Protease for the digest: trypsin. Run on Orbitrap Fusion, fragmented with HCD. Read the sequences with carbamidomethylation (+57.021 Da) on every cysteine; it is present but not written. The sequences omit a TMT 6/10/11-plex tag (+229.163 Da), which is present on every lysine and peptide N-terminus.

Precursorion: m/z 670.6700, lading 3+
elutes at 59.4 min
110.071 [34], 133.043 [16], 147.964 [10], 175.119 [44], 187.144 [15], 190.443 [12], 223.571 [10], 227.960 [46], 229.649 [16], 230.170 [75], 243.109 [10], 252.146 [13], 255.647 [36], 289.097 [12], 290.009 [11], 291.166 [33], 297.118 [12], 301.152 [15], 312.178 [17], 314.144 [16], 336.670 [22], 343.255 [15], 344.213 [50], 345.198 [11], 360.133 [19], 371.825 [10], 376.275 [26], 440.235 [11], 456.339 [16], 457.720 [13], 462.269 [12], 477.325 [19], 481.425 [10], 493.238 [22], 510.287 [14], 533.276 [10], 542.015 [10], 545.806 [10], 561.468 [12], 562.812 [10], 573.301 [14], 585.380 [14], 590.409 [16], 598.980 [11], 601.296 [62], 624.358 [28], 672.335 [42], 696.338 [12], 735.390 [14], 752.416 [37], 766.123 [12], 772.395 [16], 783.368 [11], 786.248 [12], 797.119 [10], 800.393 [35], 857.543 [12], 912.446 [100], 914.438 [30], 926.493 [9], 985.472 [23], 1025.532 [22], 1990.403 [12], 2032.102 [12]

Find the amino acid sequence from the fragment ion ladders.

A precursor at m/z 670.6700 with charge 3+ means a neutral mass of 2008.988 Da.

y ions: C-terminus first, starting mass water plus a proton (19.018):
y1 175.119: +156.101 = R
y2 312.178: +137.059 = H
y3 440.235: +128.057 = Q
y5 624.358: +184.123 = a gap, perhaps A + L/I
y6 752.416: +128.058 = Q
y7 912.446: +160.030 = C(+57.02)
y8 1025.532: +113.086 = L/I
What is left from the last y ion to MH+: 984.46 = an unassigned stretch

b series from the N-terminal end, starting value H+ (1.007):
b1 344.213: +343.206 = N with the terminal +229.16
b3 601.296: +257.083 = a gap, perhaps C(+57.02) + P, or E + Q
b4 672.335: +71.039 = A
b5 800.393: +128.058 = Q
b6 914.438: +114.045 = N
b7 985.472: +71.034 = A

That gives N<gap 257.083>AQNALCQ<gap 184.123>QHR; these steps do not settle the rest. L stands for leucine or isoleucine, which have the same mass.

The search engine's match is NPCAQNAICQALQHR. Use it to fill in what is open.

PC[+57.0215] weighs 257.083, for the gap of 257.083.
AL weighs 184.121, for the gap of 184.123.
Calculated mass 2008.989 Da; observed 2008.988 Da.

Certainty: confident
Interpreted peaks:
- y7, 912.45
- whole tag, 230.17
- b3, 601.30
- b1, 344.21
- y1, 175.12
- b4, 672.34
- y6, 752.42
- b5, 800.39
- imm H, 110.07
- b6, 914.44
- y5, 624.36
- b7, 985.47
- y8, 1025.53
- internal CAQ, 360.13
- y2, 312.18
- internal AQN, 314.14
- a5, 772.40
- imm C(cam), 133.04
- a3, 573.30
- y6-NH3, 735.39
- internal CQ, 289.10
- b5-NH3, 783.37
- y3, 440.24
- internal QN, 243.11